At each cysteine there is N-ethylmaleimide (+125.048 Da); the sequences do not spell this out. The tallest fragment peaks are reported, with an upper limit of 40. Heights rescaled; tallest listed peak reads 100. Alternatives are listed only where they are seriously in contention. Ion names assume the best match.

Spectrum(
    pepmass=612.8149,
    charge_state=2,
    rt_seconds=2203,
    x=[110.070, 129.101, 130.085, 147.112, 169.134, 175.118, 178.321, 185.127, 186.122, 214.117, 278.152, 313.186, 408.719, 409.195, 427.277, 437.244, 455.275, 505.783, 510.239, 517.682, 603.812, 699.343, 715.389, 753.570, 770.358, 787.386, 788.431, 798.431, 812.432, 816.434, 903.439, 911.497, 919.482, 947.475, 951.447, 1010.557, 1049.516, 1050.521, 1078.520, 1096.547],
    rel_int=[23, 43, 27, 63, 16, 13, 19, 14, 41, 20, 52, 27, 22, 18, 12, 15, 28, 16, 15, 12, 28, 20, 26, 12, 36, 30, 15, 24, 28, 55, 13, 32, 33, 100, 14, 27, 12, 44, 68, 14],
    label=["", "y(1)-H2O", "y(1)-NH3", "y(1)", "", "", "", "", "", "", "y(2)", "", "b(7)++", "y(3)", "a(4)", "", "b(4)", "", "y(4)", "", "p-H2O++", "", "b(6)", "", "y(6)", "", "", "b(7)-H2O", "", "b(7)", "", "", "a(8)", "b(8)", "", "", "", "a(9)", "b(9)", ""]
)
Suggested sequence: GRQIPYTMMK - 99%
Modified residues: none; Calculated mass: 1223.6155 Da; Mass error: -0.2 ppm; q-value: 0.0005; Observed mass: 1223.615 Da; Termini: one end was not made by the enzyme; Residues the ladder does not order: G1-I4, P5-Y6

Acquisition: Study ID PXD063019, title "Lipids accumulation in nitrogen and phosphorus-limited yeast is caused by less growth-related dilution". Species listed for the study: Yarrowia lipolytica and Rhodotorula toruloides. Experimental condition: strain: IFO0880; material: cells; method: label-free data-dependent acquisition, Orbitrap Fusion Lumos. The peptides result from digestion with trypsin. Fragmentation used: HCD.